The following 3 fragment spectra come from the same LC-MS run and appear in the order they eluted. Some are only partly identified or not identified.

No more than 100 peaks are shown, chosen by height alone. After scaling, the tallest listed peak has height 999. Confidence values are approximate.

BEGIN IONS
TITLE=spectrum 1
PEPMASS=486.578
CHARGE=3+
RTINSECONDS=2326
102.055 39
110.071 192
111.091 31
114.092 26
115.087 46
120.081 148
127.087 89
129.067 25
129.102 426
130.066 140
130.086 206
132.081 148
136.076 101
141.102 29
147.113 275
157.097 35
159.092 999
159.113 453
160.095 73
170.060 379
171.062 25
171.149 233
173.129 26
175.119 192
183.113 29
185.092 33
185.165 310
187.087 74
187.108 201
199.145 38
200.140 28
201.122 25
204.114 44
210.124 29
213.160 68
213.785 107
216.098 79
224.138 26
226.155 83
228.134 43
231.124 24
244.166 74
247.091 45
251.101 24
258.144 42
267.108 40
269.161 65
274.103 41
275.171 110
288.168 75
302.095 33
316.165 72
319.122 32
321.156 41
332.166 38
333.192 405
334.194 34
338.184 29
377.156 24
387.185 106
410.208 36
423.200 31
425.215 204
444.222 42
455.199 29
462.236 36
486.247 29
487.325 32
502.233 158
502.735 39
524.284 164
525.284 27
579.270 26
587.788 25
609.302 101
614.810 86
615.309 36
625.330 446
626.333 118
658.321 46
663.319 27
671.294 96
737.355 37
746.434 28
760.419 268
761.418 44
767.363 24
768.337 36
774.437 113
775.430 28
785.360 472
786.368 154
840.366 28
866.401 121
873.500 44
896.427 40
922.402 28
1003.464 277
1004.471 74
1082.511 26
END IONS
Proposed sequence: VSPK(carb)HEQFEWK, 0.55; else (carb)-VSPKHEQFEWK, 0.30
Annotated peaks, taking the likeliest candidate:
102.06	immonium E
110.07	immonium H
120.08	immonium F
129.10	y1-H2O
130.09	y1-NH3
147.11	y1
157.10	int SP-CO
159.09	immonium W
159.11	a2
160.10	immonium W iso1
185.09	int SP
187.11	b2
228.13	b4(2+)
267.11	int HE
269.16	int PK(carb)
316.17	y2-NH3
333.19	y2
334.19	y2 iso1
425.22	b7(2+)
444.22	y3-H2O
462.24	y3
502.23	y7(2+)
502.74	y7(2+) iso1
579.27	y8-NH3(2+)
587.79	y8(2+)
609.30	y4
663.32	int PK(carb)HEQ
737.36	y5
866.40	y6
1003.46	y7
1004.47	y7 iso1

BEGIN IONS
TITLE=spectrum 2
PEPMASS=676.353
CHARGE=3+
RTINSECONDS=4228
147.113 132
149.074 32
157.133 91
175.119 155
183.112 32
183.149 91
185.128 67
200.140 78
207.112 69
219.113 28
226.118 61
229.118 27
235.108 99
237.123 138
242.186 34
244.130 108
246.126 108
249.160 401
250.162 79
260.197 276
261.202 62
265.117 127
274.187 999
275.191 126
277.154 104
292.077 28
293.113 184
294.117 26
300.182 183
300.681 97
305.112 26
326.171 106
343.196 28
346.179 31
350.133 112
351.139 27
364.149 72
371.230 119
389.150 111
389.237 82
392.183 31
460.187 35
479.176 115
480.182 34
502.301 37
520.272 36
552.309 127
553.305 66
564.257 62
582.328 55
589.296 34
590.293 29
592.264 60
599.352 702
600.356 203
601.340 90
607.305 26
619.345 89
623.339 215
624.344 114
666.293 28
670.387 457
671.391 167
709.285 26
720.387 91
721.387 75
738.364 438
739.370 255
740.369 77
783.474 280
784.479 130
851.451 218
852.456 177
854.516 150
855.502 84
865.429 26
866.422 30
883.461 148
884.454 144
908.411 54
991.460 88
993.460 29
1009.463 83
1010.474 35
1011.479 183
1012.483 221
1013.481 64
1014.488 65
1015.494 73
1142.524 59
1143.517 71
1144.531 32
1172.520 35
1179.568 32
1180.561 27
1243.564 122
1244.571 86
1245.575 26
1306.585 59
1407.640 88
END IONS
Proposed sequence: AKFGDM(ox)LETYAIAPIDVR selected as M+1, 0.99
Theoretical neutral mass: 2025.0241 Da
Taxon: Dreissena polymorpha
Residues the ladder does not order: A1-K2, F3-M6, L7-E8, I15-D16
Annotated peaks:
175.12	y1
183.11	b2-NH3
200.14	b2
274.19	y2
275.19	y2 iso1
300.18	y5(2+)
300.68	y5(2+) iso1
326.17	int PID
502.30	y4
582.33	y5-NH3
599.35	y5
600.36	y5 iso1
666.29	b6
670.39	y6
671.39	y6 iso1
783.47	y7
784.48	y7 iso1
854.52	y8
908.41	b8
991.46	b9-H2O
1009.46	b9
1010.47	b9 iso1
1144.53	a10
1172.52	b10
1179.57	b11-CH4SO
1180.56	b11-CH4SO iso1
1243.56	b11
1244.57	b11 iso1
1245.58	b11 iso2

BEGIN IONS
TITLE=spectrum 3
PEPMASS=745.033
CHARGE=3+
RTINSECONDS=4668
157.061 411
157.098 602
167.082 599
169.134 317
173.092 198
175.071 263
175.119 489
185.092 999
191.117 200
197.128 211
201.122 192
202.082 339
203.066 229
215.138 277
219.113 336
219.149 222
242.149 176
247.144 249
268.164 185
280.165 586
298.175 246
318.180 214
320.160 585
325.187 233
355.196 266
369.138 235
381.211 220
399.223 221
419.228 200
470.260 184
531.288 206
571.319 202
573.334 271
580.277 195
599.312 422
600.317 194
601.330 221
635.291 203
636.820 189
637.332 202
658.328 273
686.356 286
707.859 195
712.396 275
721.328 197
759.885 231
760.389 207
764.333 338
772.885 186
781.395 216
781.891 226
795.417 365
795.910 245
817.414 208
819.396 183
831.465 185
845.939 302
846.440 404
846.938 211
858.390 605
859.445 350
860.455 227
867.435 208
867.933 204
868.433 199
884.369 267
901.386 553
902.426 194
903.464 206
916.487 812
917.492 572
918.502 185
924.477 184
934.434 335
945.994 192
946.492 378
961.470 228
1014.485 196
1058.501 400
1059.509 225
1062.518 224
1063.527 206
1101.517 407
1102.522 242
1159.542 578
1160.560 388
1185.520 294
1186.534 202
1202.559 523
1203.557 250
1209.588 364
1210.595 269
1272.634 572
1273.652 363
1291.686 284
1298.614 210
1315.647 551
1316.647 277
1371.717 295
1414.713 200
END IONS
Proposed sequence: unassigned

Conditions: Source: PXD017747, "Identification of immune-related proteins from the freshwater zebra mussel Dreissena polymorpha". The sample originates from Dreissena polymorpha. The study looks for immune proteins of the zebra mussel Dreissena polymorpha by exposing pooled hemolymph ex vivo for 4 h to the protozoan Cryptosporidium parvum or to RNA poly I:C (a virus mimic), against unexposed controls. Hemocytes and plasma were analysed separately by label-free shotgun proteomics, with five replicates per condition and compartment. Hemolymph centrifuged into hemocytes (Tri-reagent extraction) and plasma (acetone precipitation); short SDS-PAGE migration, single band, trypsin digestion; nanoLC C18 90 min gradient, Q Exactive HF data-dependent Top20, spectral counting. The enzyme used for digestion was trypsin. What were the spectra measured on? Q Exactive HF.